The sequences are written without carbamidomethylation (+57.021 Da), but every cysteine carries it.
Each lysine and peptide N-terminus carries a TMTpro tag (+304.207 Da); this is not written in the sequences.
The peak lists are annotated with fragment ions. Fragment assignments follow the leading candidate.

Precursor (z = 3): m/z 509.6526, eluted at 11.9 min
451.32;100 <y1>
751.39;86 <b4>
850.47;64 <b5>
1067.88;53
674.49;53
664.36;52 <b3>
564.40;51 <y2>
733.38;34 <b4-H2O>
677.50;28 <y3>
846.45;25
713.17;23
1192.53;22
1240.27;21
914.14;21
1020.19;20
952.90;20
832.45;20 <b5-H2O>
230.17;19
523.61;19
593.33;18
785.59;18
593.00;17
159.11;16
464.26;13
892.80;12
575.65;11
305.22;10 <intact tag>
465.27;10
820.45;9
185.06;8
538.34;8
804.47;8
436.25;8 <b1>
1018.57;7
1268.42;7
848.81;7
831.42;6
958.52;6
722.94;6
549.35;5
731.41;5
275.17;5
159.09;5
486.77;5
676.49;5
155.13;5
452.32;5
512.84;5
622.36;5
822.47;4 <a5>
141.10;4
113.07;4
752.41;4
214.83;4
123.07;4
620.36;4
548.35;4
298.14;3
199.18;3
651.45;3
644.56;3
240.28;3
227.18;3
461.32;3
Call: MLDSVLLK (secure)
Mods: only the fixed ones
Elemental formula: C57[13C]14H125N11[15N]4O18S
Intensity explained: 44%
Bonds covered: 6 of 7
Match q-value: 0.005
Taxon: Homo sapiens

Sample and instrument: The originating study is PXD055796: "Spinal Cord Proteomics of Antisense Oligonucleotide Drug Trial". The sample originates from Homo sapiens. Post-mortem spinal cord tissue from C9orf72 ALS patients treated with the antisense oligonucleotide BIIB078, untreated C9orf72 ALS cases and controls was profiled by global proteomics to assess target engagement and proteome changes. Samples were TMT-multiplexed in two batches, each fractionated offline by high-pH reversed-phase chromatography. Sample conditions: run type: fraction series; material: spinal cord tissue; extract: high-pH reversed-phase peptide fraction; fraction: 23. Digestion protease: trypsin. Data were collected with HCD fragmentation on Orbitrap Astral.